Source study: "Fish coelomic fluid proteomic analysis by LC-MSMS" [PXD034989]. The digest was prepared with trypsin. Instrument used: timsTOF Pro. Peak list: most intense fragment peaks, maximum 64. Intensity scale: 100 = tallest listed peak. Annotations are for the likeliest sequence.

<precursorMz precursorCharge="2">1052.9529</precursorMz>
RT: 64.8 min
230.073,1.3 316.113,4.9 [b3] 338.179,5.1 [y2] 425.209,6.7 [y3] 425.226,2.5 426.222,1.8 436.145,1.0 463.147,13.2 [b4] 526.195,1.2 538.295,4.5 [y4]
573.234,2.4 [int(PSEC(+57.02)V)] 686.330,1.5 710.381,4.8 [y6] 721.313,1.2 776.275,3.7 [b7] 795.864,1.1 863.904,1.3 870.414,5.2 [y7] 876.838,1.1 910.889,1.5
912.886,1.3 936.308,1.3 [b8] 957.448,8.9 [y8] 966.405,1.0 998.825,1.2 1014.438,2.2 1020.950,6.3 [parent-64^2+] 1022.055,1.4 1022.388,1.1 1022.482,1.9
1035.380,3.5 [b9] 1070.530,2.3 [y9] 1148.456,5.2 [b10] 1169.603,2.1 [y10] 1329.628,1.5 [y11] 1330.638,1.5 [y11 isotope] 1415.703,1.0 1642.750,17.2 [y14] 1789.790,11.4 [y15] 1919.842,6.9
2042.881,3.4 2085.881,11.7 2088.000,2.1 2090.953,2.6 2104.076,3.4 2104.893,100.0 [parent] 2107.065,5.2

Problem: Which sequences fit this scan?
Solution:
  DAEM(+15.99)PSEC(+57.02)VLSC(+57.02)TALSYR	99%